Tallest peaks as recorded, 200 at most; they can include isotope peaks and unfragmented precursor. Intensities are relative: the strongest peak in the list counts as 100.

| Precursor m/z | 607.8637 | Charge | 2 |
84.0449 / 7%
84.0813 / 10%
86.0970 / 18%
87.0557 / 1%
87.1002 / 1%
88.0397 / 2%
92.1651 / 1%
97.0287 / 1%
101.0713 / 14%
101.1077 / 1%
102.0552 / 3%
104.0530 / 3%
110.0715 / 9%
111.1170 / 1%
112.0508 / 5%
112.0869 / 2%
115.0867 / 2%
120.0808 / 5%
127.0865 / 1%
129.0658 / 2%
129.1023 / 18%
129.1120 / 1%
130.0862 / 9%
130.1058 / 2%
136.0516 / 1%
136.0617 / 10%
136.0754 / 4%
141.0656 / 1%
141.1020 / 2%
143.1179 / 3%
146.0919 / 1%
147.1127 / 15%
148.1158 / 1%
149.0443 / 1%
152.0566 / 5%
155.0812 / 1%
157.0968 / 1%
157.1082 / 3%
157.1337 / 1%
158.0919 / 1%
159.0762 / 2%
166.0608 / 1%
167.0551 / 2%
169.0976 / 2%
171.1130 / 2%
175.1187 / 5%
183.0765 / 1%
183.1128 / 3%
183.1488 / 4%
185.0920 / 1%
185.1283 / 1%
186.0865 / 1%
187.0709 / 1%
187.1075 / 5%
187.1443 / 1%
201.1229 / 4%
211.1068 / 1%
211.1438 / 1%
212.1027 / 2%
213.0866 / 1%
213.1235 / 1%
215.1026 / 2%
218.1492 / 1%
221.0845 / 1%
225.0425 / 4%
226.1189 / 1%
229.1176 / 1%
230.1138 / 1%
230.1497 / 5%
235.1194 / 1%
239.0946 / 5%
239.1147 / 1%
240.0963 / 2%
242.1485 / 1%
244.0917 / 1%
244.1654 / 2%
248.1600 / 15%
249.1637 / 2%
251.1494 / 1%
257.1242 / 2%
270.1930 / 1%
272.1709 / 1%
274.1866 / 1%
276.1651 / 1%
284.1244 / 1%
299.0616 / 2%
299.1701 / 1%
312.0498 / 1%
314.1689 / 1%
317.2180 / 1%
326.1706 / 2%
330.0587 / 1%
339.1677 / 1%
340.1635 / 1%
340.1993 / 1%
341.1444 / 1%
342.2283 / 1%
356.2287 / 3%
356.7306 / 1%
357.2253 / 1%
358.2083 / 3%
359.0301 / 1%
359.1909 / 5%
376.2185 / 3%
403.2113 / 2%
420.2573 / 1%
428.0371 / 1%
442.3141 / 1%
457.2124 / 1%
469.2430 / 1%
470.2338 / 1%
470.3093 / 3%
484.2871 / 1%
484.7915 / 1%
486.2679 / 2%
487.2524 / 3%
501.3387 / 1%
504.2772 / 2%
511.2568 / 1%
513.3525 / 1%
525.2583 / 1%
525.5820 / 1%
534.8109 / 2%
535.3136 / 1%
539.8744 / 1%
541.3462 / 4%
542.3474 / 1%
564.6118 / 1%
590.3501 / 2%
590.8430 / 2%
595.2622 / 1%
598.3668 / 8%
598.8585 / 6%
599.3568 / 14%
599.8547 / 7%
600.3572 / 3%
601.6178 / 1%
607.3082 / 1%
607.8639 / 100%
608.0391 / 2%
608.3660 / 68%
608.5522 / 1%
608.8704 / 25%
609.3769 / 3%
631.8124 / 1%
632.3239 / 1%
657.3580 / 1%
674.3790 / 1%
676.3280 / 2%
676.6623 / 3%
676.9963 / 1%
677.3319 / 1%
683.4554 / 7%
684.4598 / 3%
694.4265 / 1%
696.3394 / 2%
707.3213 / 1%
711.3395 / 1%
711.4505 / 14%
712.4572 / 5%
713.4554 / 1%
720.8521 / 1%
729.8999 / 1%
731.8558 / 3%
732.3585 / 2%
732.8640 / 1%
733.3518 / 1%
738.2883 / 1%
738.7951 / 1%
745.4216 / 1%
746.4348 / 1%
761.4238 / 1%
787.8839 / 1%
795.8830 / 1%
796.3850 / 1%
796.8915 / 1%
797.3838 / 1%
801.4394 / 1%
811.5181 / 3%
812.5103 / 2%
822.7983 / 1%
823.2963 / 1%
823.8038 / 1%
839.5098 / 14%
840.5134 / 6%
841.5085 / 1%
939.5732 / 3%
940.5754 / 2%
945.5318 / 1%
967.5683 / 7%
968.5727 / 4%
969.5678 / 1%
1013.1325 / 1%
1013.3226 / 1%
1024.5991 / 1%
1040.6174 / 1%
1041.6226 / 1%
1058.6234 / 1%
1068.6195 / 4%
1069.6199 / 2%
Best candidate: RLSIAGIQQTK, 99%
Formula: C52H95N17O16
Theoretical neutral mass: 1213.7143 Da
Share of listed intensity explained: 73%
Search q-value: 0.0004
Protein match: M16 family peptidase (CCNA_02661, A0A0H3CB39)
Residues: 622-632
Observed mass: 1213.713 Da
Order not fixed by the main ion series: none
Labelled peaks: 147.1127 y1; 248.1600 y2; 376.2185 y3; 504.2772 y4; 674.3790 y6; 745.4216 y7; 945.5318 y9; 1058.6234 y10; 270.1930 b2; 357.2253 b3; 470.3093 b4; 541.3462 b5; 598.3668 b6; 711.4505 b7; 356.2287 b7^2+; 839.5098 b8; 420.2573 b8^2+; 967.5683 b9; 484.2871 b9^2+; 1068.6195 b10; 534.8109 b10^2+; 129.1023 y1-H2O; 130.0862 y1-NH3; 230.1497 y2-H2O; 358.2083 y3-H2O; 359.1909 y3-NH3; 486.2679 y4-H2O; 487.2524 y4-NH3; 657.3580 y6-NH3; 1040.6174 y10-H2O; 340.1993 b3-NH3; 694.4265 b7-NH3; 129.1120 a1; 442.3141 a4; 513.3525 a5; 683.4554 a7; 811.5181 a8; 939.5732 a9; 598.8585 p-H2O^2+; 599.3568 p-NH3^2+; 607.8639 p^2+; 129.0658 internal AG; 143.1179 internal GI-CO; 157.1337 internal IA-CO; 171.1130 internal GI; 183.1128 internal LS-H2O; 185.1283 internal IA; 201.1229 internal LS; 212.1027 internal QT-H2O; 230.1138 internal QT; 242.1485 internal IQ; 257.1242 internal QQ; 299.1701 internal GIQ; 84.0449 immonium Q-NH3; 84.0813 immonium K-NH3; 86.0970 immonium L/I; 101.0713 immonium Q; 101.1077 immonium K; 112.0869 immonium R-NH3; 87.1002 immonium L/I isotope; 130.1058 y1-H2O isotope; 148.1158 y1 isotope; 249.1637 y2 isotope; 356.7306 b7^2+ isotope; 484.7915 b9^2+ isotope; 535.3136 b10^2+ isotope; 542.3474 b5 isotope; 599.8547 p-NH3^2+ isotope; 600.3572 p-NH3^2+ 2nd isotope; 608.3660 p^2+ isotope; 608.8704 p^2+ 2nd isotope; 609.3769 p^2+ 3rd isotope; 684.4598 a7 isotope; 712.4572 b7 isotope; 713.4554 b7 2nd isotope; 840.5134 b8 isotope; 940.5754 a9 isotope; 968.5727 b9 isotope; 969.5678 b9 2nd isotope; 1041.6226 y10-H2O isotope; 1069.6199 b10 isotope

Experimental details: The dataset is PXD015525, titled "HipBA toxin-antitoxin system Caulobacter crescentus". The sample derives from Caulobacter vibrioides NA1000. The sample: strain: NA1000; material: cells; genotype: wild type; time: exponential phase; medium: PYE; extract: SCX fraction, IMAC phosphopeptide enrichment. Protein digestion was performed with trypsin. Mass spectrometer Q Exactive, fragmentation HCD.